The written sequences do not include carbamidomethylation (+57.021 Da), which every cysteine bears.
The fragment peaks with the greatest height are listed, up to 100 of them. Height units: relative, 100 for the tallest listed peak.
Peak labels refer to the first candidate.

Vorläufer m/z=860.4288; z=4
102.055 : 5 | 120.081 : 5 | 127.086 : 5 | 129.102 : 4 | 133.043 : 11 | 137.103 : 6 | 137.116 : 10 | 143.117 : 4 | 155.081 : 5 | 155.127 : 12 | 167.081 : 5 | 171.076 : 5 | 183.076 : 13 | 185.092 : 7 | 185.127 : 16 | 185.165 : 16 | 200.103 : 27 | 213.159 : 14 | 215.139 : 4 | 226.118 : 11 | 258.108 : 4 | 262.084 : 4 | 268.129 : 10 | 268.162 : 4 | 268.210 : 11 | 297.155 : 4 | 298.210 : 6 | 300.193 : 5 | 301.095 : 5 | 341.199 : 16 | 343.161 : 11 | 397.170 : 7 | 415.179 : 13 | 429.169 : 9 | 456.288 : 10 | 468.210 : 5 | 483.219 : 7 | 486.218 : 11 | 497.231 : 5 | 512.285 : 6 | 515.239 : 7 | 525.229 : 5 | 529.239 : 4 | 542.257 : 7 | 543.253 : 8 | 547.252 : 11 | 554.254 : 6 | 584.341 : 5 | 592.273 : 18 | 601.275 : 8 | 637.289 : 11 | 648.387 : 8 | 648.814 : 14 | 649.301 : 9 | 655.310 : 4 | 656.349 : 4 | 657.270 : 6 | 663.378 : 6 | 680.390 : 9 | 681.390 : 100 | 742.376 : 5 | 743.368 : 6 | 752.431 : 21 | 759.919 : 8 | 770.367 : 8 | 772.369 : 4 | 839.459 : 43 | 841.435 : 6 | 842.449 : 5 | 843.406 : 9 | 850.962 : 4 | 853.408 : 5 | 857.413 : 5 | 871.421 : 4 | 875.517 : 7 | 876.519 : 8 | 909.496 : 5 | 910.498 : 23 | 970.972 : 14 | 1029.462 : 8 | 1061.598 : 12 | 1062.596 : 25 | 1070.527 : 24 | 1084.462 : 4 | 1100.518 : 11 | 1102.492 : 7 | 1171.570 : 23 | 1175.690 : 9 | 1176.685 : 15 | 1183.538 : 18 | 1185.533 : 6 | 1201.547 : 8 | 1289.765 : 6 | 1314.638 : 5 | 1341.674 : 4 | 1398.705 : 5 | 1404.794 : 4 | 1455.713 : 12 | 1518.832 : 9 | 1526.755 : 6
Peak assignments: 185.127 -> y1, 298.210 -> y2, 456.288 -> y4, 584.341 -> y5, 681.390 -> y6, 341.199 -> y6(2+), 752.431 -> y7, 839.459 -> y8, 910.498 -> y9, 1070.527 -> y10, 1171.570 -> y11, 1341.674 -> y13, 1398.705 -> y14, 1455.713 -> y15, 1526.755 -> y16, 970.972 -> y20(2+), 213.159 -> b2, 300.193 -> b3, 547.252 -> b5, 772.369 -> b7, 843.406 -> b8, 1029.462 -> b10, 1100.518 -> b11, 1201.547 -> b12, 1314.638 -> b13, 663.378 -> y6-H2O, 529.239 -> b5-H2O, 1183.538 -> b12-H2O, 185.165 -> a2, 167.081 -> int(PS-H2O), 185.092 -> int(PS), 200.103 -> int(QA), 215.139 -> int(TL), 226.118 -> int(PQ), 258.108 -> int(AGE), 262.084 -> int(TC), 297.155 -> int(PQA), 415.179 -> int(PSTE), 483.219 -> int(PQAGE), 486.218 -> int(PSTEA), 554.254 -> int(PQAGEA), 102.055 -> imm. E, 133.043 -> imm. C(cam)
Call: VLSSCPQAGEATLLAPSTEAGGGLTCASAPQGTLR[Label:13C(6)15N(4)] (confidence 0.99)
Precursor error: +1.9 ppm
Source protein: DNA-directed RNA polymerase I subunit RPA34 (POLR1G, O15446)
Position in protein: 82-116
Measured neutral mass: 3437.686 Da
Order not shown by the fragments: V1-L2, S4-C5, P6-Q7, G9-E10, L14-A15, P16-E19, G23-L24, G32-T33

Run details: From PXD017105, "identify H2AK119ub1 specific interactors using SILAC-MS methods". Organism: Homo sapiens. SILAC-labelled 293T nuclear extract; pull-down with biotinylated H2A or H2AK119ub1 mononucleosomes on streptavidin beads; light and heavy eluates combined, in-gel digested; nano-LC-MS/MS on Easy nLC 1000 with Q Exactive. Experimental condition: strain: HEK293T; material: nuclear extract pull-down; extract: mononucleosome pull-down, in-gel digest; bait: H2AK119ub1 mononucleosome and unmodified H2A mononucleosome mixed. The proteins had been digested by trypsin. Mass spectrometer: Q Exactive. Fragmentation method: HCD.